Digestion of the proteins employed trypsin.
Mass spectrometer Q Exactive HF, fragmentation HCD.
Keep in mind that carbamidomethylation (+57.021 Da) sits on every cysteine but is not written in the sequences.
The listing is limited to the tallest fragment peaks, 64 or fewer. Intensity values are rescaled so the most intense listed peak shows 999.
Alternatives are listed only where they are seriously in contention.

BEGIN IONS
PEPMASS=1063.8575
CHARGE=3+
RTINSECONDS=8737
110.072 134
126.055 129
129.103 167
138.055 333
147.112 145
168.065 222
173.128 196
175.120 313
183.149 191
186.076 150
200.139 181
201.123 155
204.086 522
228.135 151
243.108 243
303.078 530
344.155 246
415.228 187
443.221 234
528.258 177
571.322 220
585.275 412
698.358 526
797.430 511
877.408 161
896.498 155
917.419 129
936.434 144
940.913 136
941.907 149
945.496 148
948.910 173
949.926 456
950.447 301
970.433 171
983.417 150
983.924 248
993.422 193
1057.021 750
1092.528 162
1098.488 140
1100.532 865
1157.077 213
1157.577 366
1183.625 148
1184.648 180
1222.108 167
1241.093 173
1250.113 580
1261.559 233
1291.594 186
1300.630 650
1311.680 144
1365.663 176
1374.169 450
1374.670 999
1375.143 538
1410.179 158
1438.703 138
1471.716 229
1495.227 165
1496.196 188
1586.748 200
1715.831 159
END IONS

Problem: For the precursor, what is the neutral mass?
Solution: M = (m/z − 1.00728) × 3 = 3188.551 Da.

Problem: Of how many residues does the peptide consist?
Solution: Residue count: 30.

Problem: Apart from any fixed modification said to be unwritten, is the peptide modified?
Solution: None.

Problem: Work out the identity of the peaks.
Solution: y1 +R at 175.120, y4 +HSE at 528.258, y5 +G at 585.275, y6 +L at 698.358, y7 +V at 797.430, y8 +V at 896.498, y10 +TW at 1183.625, y12 +GA at 1311.680, y13 +C at 1471.716, y14 +D at 1586.748, y19^2 at 1057.021, y20^2 +S at 1100.532, y21^2 +I at 1157.077, y23^2 +GE at 1250.113, y24^2 +T at 1300.630, y25^2 +F at 1374.169, y28^2 +NGA at 1495.227, b2 +VT at 201.123, b5 +NGA at 443.221, b9 at 877.408, y23-H2O^2 at 1241.093, y25-NH3^2 at 1365.663, a2 at 173.128, a5 at 415.228, internal NGA at 243.108, internal TNGA at 344.155, immonium H at 110.072, y21^2 iso1 at 1157.577, y25^2 iso1 at 1374.670

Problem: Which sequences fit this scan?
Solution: VTNGAFTGEISPGMIKDCGATWVVLGHSER
Conf.: 0.99

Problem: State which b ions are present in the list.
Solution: b2, b5 and b9.

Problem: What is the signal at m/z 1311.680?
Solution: At m/z 1311.680 the ion is y12, which denotes the last 12 residues (GATWVVLGHSER), charge 1+.

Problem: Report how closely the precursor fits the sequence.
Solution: The deviation from the calculated m/z of 1063.8534 is +3.9 ppm.

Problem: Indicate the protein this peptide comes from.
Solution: Triosephosphate isomerase (TPI1, P60174), residues 70 to 99.